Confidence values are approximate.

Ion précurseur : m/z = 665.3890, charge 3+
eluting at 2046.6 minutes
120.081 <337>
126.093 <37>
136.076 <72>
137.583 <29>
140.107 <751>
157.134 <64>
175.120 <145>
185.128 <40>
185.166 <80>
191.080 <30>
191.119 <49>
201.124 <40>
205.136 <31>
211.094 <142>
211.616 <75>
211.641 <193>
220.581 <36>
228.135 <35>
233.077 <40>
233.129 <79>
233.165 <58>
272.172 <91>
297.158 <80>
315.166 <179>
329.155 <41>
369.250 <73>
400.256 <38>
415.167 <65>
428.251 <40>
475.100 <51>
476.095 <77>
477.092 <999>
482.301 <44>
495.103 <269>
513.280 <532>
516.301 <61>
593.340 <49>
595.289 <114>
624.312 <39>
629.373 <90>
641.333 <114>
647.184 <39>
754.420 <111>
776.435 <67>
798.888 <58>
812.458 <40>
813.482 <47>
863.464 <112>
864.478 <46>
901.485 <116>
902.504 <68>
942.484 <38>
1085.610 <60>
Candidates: {"ISNLPTVK(prop)K(prop)FLQPGSPR": "fairly high"}
Modified residues: propionylation on K8 and propionylation on K9
Order not shown by the fragments: I1-S2, P5-K8, P13-S15
Assignments:
120.081 <337> [imm(F)]
126.093 <37> [?]
136.076 <72> [?]
137.583 <29> [?]
140.107 <751> [?]
157.134 <64> [?]
175.120 <145> [y1]
185.128 <40> [?]
185.166 <80> [?]
191.080 <30> [?]
191.119 <49> [?]
201.124 <40> [b2]
205.136 <31> [?]
211.094 <142> [?]
211.616 <75> [?]
211.641 <193> [?]
220.581 <36> [?]
228.135 <35> [?]
233.077 <40> [?]
233.129 <79> [?]
233.165 <58> [?]
272.172 <91> [y2]
297.158 <80> [b3-18]
315.166 <179> [b3]
329.155 <41> [?]
369.250 <73> [?]
400.256 <38> [a4]
415.167 <65> [?]
428.251 <40> [b4]
475.100 <51> [?]
476.095 <77> [?]
477.092 <999> [?]
482.301 <44> [int PTVK(prop)]
495.103 <269> [?]
513.280 <532> [y5]
516.301 <61> [?]
593.340 <49> [?]
595.289 <114> [?]
624.312 <39> [y6-17]
629.373 <90> [?]
641.333 <114> [y6]
647.184 <39> [?]
754.420 <111> [y7]
776.435 <67> [?]
798.888 <58> [?]
812.458 <40> [?]
813.482 <47> [int PTVK(prop)K(prop)F]
863.464 <112> [?]
864.478 <46> [?]
901.485 <116> [y8]
902.504 <68> [?]
942.484 <38> [?]
1085.610 <60> [y9]

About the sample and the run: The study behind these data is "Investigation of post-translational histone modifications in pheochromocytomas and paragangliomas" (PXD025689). Origin (species): Homo sapiens. Sample conditions: extract: histone enrichment, propionylation and phenyl isocyanate derivatisation. The peptides come from proteins digested with trypsin. For these measurements the instrument was Q Exactive HF.